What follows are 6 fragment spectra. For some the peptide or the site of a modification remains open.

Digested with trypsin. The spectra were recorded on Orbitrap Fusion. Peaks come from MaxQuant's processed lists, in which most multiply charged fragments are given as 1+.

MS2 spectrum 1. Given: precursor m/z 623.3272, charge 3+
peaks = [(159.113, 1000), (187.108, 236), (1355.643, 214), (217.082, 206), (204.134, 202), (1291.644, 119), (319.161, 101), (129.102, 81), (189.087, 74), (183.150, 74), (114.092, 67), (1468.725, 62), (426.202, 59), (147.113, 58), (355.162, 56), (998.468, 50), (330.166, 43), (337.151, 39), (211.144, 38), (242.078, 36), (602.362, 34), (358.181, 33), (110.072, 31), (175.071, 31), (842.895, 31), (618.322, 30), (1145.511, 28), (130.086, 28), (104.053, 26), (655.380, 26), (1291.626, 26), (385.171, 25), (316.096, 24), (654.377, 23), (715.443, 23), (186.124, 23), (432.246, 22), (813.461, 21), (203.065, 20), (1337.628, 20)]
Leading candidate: DSGIVAHLFDERNPAVK (0.90)
Ions assigned:
110.07	immonium H
129.10	y1-H2O
130.09	y1-NH3
147.11	y1
159.11	y3++
175.07	a2
203.07	b2
242.08	b3-H2O
355.16	b4-H2O
813.46	y7

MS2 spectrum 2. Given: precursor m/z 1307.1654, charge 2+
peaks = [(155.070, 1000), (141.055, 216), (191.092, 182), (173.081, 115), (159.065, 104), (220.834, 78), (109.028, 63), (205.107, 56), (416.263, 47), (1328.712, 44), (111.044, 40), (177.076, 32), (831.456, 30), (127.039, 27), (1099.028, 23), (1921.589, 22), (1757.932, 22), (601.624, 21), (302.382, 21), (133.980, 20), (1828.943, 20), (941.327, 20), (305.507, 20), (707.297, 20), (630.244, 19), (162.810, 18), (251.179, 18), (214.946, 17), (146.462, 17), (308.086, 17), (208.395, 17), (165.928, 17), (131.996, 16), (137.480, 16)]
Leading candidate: NANDGISLAQTAEGALQQSTNILQR (0.60)
Ions assigned:
416.26	y3
831.46	y7
1328.71	y12
1757.93	y16
1828.94	y17

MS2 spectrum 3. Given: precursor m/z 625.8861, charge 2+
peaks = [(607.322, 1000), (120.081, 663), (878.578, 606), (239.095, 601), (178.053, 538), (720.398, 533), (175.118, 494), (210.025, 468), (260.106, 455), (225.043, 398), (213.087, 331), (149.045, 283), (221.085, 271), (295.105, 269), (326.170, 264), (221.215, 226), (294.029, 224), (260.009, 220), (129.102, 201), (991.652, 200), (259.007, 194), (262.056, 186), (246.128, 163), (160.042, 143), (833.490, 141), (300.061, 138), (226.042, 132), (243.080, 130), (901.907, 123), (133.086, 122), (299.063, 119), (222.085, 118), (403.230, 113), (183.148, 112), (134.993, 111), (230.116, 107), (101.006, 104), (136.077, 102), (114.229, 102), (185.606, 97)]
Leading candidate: VC(+57.02)LPLGLLLPR (0.90)
Ions assigned:
175.12	y1
260.11	b2
878.58	y8
991.65	y9

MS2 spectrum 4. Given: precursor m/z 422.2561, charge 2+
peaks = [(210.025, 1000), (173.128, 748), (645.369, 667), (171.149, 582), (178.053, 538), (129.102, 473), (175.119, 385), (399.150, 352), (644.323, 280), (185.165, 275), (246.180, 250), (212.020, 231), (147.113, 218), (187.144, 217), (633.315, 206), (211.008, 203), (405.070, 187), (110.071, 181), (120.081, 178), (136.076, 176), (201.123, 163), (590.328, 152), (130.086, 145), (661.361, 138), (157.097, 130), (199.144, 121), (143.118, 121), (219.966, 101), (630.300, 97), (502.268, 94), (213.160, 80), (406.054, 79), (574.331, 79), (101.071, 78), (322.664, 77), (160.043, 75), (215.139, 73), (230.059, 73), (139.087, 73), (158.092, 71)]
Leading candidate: VVATNALR (0.90)
Ions assigned:
158.09	y1-NH3
171.15	a2
175.12	y1
199.14	b2
574.33	y5
645.37	y6

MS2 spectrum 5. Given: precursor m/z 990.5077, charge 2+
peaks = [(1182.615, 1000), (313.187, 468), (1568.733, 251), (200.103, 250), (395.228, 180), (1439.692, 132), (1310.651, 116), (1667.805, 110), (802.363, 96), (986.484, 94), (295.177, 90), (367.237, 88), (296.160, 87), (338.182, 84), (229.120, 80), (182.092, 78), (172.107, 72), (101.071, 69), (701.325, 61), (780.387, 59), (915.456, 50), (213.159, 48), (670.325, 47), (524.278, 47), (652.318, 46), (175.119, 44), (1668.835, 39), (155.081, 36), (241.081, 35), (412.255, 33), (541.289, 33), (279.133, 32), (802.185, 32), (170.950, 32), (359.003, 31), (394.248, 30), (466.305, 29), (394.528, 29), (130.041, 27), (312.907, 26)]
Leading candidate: QALVEEQPVALTAYEYR (0.99)
Ions assigned:
101.07	a1
172.11	a2
175.12	y1
182.09	b2-H2O
200.10	b2
213.16	internal LV
229.12	internal VE
295.18	b3-H2O
296.16	b3-NH3
313.19	b3
338.18	y2
394.25	b4-H2O
395.23	b4-NH3
412.26	b4
524.28	b5-NH3
541.29	b5
652.32	b6-H2O
701.33	y5
780.39	b7-H2O
802.36	y6
915.46	y7
986.48	y8
1182.62	y10
1310.65	y11
1439.69	y12
1568.73	y13
1667.81	y14

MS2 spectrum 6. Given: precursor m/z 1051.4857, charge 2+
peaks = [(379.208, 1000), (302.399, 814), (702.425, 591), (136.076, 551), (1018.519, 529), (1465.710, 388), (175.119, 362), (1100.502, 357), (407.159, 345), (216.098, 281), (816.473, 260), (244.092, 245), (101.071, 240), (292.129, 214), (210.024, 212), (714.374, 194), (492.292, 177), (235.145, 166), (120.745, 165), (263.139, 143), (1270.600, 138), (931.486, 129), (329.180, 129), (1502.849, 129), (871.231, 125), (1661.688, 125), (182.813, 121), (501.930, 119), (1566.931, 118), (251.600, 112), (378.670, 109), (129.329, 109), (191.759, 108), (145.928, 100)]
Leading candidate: VYQDMADNFSDNPLIGFR (0.99)
Ions assigned:
101.07	immonium Q
136.08	immonium Y
175.12	y1
216.10	internal QD-CO
235.15	a2
244.09	internal QD
263.14	b2
292.13	internal YQ
379.21	y3
492.29	y4
702.43	y6
816.47	y7
931.49	y8
1018.52	y9
1465.71	y13